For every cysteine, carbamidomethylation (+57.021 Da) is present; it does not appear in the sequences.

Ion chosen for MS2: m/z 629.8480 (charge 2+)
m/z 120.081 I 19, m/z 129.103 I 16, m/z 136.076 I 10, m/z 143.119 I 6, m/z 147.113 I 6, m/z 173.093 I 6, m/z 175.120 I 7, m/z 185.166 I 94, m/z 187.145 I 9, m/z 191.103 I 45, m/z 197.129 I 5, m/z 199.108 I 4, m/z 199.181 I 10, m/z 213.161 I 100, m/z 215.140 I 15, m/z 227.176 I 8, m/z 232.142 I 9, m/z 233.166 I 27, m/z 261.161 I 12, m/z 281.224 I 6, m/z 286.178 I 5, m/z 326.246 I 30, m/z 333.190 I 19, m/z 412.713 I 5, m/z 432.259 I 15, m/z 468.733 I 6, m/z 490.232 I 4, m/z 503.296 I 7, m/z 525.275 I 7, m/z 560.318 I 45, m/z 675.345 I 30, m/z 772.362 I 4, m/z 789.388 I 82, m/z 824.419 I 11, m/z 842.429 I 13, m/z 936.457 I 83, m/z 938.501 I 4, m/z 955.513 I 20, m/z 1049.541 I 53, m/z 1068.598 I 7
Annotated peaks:
y2	191.103
b2	197.129
b9	842.429
b10	955.513
b11	1068.598
y2-H2O	173.093
y3-H2O	286.178
b9-H2O	824.419
Proposed sequence: VPTPTGSTTILTA
Confidence in the match: 0.90
PTMs: none
Calculated mass: 1257.6816 Da
Explained intensity: 13%
Bond coverage: 4 of 12
Peptide ends: one end was not made by the enzyme
Order not shown by the fragments: V1-P2, T3-T9, T12-A13

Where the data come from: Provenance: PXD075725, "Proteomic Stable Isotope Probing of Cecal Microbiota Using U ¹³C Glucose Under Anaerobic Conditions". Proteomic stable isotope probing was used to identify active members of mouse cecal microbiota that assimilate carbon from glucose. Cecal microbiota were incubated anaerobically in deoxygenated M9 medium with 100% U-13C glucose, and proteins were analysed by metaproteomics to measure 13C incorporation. Protein digestion was performed with trypsin. Mass spectrometer Orbitrap Fusion Lumos, fragmentation HCD.